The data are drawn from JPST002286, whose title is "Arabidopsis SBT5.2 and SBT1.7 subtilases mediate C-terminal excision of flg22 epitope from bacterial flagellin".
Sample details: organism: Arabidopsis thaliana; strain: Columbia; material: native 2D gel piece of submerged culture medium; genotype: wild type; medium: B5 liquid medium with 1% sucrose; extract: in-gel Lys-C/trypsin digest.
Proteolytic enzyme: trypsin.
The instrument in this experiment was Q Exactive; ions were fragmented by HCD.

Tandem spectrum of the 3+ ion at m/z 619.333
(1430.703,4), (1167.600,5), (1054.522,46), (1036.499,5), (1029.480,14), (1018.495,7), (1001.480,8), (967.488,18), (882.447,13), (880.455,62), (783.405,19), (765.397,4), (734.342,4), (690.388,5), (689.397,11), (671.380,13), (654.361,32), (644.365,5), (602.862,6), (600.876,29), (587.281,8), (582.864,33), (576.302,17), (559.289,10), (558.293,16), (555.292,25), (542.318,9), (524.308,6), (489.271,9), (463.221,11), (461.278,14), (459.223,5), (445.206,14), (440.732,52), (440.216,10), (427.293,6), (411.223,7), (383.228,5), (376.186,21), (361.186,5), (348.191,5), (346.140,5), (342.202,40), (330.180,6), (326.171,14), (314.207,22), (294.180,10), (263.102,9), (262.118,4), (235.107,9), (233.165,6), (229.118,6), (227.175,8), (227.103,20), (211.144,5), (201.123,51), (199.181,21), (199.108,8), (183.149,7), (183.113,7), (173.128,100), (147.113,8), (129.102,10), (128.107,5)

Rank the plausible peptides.
TVLIDFISSPEVNFFK [near certain, 99%]

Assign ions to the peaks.
129.102 is y1-H2O, 147.113 is y1, 173.128 is a2, 183.113 is b2-H2O, 199.108 is internal-PE-CO, 199.181 is internal-LI-CO, 201.123 is b2, 227.103 is internal-PE, 227.175 is internal-LI, 229.118 is internal-ID, 235.107 is internal-DF-CO, 262.118 is internal-NF, 263.102 is internal-DF, 294.180 is y2, 314.207 is b3, 326.171 is internal-PEV, 330.180 is internal-FIS-H2O, 342.202 is internal-LID, 348.191 is internal-FIS, 361.186 is internal-VNF, 376.186 is internal-IDF, 427.293 is b4, 440.216 is internal-PEVN, 440.732 is y7 2+, 463.221 is internal-DFIS, 489.271 is internal-LIDF, 524.308 is b5-H2O, 542.318 is b5, 555.292 is y4, 587.281 is internal-PEVNF, 654.361 is y5, 671.380 is b6-H2O, 765.397 is y6-H2O, 783.405 is y6, 880.455 is y7, 967.488 is y8, 1054.522 is y9, 1167.600 is y10